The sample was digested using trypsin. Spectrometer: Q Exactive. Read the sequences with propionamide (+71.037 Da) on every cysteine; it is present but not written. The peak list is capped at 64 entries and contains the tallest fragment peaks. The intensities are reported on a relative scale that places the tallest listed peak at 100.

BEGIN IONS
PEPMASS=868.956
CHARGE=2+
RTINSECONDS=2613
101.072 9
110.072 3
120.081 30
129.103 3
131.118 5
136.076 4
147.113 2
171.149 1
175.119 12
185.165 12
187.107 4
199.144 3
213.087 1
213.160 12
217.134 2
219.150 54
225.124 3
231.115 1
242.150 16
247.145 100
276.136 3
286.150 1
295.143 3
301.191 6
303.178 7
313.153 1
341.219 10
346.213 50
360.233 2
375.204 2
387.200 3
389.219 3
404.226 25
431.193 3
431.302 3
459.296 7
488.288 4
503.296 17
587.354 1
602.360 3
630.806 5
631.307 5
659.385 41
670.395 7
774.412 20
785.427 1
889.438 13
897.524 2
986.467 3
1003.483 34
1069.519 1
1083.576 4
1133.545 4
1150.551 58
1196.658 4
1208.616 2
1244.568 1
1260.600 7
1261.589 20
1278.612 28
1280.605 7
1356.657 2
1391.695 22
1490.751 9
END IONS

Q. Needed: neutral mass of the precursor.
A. Taking the proton mass 1.00728 off the m/z and then multiplying by 2 gives 1735.897 Da.

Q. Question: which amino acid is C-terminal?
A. Arginine (R)

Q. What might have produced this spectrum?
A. FVVLQFNDDGVVTQR
Estimated probability: 99%

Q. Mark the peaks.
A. y1 +R = 175.119; y2 +Q = 303.178; y3 +T = 404.226; y4 +V = 503.296; y5 +V = 602.360; y6 +G = 659.385; y7 +D = 774.412; y8 +D = 889.438; y9 +N = 1003.483; y10 +F = 1150.551; y11 +Q = 1278.612; y12 +L = 1391.695; y13 +V = 1490.751; b2 +FV = 247.145; b3 +V = 346.213; b4 +L = 459.296; b5 +Q = 587.354; y2-NH3 = 286.150; y3-NH3 = 387.200; y11-H2O = 1260.600; y11-NH3 = 1261.589; y11-H2O^2 = 630.806; a2 = 219.150; a4 = 431.302; internal VV-CO = 171.149; internal VL-CO = 185.165; internal VV = 199.144; internal VL = 213.160; internal LQ = 242.150; internal QF = 276.136; internal VLQ = 341.219; internal LQF = 389.219; internal VLQF = 488.288; imm Q = 101.072; imm F = 120.081; y11-H2O^2 13C = 631.307

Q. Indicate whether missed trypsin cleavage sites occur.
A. None present.

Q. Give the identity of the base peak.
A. m/z 247.145, ion b2, the first 2 residues (FV), charge 1+.

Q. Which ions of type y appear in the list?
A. y1, y2, y3, y4, y5, y6, y7, y8, y9, y10, y11, y12 and y13.

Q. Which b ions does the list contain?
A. b2, b3, b4 and b5.